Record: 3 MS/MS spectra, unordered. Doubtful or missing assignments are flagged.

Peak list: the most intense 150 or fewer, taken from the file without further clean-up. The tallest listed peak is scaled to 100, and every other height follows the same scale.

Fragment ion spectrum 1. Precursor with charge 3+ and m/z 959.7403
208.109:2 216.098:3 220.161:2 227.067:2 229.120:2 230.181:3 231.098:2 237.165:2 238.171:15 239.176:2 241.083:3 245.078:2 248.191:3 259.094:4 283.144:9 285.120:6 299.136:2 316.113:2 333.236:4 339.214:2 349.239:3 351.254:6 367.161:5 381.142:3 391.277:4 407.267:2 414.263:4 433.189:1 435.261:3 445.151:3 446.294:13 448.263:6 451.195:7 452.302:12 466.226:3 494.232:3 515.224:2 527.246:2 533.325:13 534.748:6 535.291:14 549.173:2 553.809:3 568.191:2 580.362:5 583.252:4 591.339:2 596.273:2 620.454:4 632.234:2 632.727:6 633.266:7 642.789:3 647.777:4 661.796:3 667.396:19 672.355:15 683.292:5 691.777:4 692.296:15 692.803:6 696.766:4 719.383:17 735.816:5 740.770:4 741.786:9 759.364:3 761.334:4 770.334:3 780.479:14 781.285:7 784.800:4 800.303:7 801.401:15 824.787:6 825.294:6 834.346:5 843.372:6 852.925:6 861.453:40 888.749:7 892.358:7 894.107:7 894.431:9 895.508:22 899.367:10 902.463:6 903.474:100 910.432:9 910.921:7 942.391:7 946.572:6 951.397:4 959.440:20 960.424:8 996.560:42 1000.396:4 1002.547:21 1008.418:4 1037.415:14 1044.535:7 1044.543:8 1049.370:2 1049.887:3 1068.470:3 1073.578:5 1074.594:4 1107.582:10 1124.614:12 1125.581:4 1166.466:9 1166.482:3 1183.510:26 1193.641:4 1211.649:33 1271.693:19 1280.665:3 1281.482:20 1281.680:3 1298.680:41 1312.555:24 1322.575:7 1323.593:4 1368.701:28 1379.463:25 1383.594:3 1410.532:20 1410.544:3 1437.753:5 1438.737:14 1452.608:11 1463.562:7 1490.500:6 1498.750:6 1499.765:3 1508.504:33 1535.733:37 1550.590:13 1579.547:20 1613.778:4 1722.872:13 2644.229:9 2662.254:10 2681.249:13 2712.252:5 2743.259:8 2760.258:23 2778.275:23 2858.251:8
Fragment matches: 238.171 = y(2); 351.254 = y(3); 452.302 = y(4); 580.362 = y(5); 667.396 = y(6); 780.479 = y(7); 895.508 = y(8); 996.560 = y(9); 1124.614 = y(10); 1211.649 = y(11); 1298.680 = y(12); 1498.750 = y(14); 1613.778 = y(15); 333.236 = b(3); 448.263 = b(4); 535.291 = b(5); 672.355 = b(6); 632.727 = b(10) 2+; 1379.463 = b(11); 1508.504 = b(12); 1579.547 = b(13); 1049.370 = b(18) 2+; 220.161 = y(2)-H2O; 1107.582 = y(10)-NH3; 553.809 = y(10)-H2O 2+; 1193.641 = y(11)-H2O; 1280.665 = y(12)-H2O; 1037.415 = b(9)-H3PO4; 1166.466 = b(10)-H3PO4; 1281.482 = b(11)-H3PO4; 1410.532 = b(12)-H3PO4; 1490.500 = b(12)-H2O; 784.800 = b(14)-H3PO4 2+; 824.787 = b(14)-H2O 2+; 892.358 = b(16)-H3PO4 2+; 1000.396 = b(18)-H3PO4 2+; 316.113 = DEA internal; 239.176 = y(2) isotope; 825.294 = b(14)-H2O 2+ isotope; 1499.765 = y(14) isotope
Proposed peptides:
* GLR[Label:13C(6)]DSHS[Phospho]S[Phospho]EEDEASSQTDLSQTISK[Label:2H(4)] (confident, 98%)
Matched intensity: 35%
Bond coverage: 18 of 24
From protein: Torsin-1A-interacting protein 1 (TOR1AIP1, Q5JTV8)
Position in protein: 150-174
Observed mass: 2876.199 Da

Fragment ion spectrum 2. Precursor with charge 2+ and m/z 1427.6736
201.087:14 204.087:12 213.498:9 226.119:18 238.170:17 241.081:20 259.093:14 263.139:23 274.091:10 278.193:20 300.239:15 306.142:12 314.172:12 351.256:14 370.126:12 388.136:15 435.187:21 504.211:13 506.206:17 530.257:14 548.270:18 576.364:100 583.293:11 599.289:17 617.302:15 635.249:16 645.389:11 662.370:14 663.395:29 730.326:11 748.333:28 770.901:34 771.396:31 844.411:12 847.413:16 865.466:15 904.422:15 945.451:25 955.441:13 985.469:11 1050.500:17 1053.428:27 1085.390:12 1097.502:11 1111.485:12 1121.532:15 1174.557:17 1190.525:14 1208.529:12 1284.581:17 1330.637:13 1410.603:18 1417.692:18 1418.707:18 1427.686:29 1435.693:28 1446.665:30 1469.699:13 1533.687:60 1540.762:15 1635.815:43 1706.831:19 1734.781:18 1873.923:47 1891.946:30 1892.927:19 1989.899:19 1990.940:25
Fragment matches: 238.170 = y(2); 351.256 = y(3); 576.364 = y(5); 844.411 = y(7); 945.451 = y(8); 1446.665 = y(13); 1533.687 = y(14); 1989.899 = y(19); 306.142 = b(3); 435.187 = b(4); 548.270 = b(5); 1050.500 = b(10); 1121.532 = b(11); 645.389 = y(6)-H3PO4; 1284.581 = y(11)-H2O; 1435.693 = y(14)-H3PO4; 1635.815 = y(16)-H3PO4; 1891.946 = y(19)-H3PO4; 530.257 = b(5)-H2O; 617.302 = b(6)-H2O; 748.333 = b(7)-H2O; 847.413 = b(8)-H2O; 904.422 = b(9)-H2O; 201.087 = AE internal; 226.119 = PQ internal; 314.172 = AEL internal
Proposed peptides:
* SFAELSMVGQASISGSEDITTS[Phospho]PQLSK[Label:2H(4)] (likely, 65%)
* SFAELSMVGQASISGSEDITT[Phospho]SPQLSK[Label:2H(4)] (unlikely, 30%)
The site of the modification is ambiguous.
From protein: Chromodomain-helicase-DNA-binding protein 7 (CHD7, Q9P2D1)
Position in protein: 2362-2388
Observed mass: 2853.333 Da

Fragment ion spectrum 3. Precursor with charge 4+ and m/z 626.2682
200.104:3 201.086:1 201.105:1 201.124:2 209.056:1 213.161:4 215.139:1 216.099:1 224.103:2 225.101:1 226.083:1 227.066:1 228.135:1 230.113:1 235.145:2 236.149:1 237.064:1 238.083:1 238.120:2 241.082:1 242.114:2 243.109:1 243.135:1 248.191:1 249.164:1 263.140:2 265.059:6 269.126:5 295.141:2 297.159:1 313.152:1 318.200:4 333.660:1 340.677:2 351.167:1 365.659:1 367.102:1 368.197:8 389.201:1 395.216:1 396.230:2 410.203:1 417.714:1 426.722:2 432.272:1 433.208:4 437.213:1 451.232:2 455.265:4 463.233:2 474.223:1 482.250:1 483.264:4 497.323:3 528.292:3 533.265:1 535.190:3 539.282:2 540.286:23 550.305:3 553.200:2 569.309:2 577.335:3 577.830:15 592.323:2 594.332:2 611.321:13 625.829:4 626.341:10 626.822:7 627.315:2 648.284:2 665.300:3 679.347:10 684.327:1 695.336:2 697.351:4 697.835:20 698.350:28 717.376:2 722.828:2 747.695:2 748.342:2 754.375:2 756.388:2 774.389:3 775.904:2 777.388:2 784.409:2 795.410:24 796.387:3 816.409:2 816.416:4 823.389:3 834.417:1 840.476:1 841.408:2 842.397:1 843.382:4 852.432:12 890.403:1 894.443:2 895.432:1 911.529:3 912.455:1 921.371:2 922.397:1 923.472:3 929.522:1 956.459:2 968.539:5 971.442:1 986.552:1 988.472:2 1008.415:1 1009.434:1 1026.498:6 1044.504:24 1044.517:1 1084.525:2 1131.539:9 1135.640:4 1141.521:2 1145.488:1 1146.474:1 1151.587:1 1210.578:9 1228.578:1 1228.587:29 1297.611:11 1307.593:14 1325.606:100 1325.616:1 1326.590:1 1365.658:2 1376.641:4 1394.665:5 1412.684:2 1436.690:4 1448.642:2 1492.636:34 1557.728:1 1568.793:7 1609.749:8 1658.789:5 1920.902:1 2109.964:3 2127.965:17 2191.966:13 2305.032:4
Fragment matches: 318.200 = y(2); 455.265 = y(3); 228.135 = y(3) 2+; 592.323 = y(4); 679.347 = y(5); 816.409 = y(6); 474.223 = y(7) 2+; 1044.504 = y(8); 1131.539 = y(9); 1228.587 = y(10); 410.203 = y(10) 3+; 1492.636 = y(12); 200.104 = b(2); 367.102 = b(3); 553.200 = b(5); 1026.498 = y(8)-H2O; 1210.578 = y(10)-H2O; 1297.611 = y(11)-H3PO4; 1394.665 = y(12)-H3PO4; 697.835 = y(12)-H3PO4 2+; 1609.749 = y(15)-H3PO4; 269.126 = b(3)-H3PO4; 368.197 = b(4)-H3PO4; 535.190 = b(5)-H2O; 648.284 = b(6)-H2O; 697.351 = b(7)-H3PO4; 754.375 = b(8)-H3PO4; 841.408 = b(9)-H3PO4; 921.371 = b(9)-H2O; 912.455 = b(10)-H3PO4; 216.099 = GSA internal; 313.152 = GSAP internal; 201.105 = b(2) isotope
Proposed peptides:
* AQS[Phospho]VSLEGSAPS[Phospho]PSPMHSHHHR[Label:13C(6)] (probable, 90%)
* AQSVS[Phospho]LEGSAPS[Phospho]PSPMHSHHHR[Label:13C(6)] (unlikely, 5%)
The site of the modification is ambiguous.
Matched intensity: 31%
Bond coverage: 13 of 21
From protein: RAS guanyl-releasing protein 2 (RASGRP2, Q7LDG7)
Position in protein: 552-573
Observed mass: 2501.044 Da

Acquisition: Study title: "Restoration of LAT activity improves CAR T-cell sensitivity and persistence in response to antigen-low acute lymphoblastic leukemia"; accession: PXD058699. The sample was prepared from Homo sapiens. The protease here was trypsin. The instrument was Q Exactive HF-X. Fragments with a clear isotope pattern were recalculated as singly charged ions.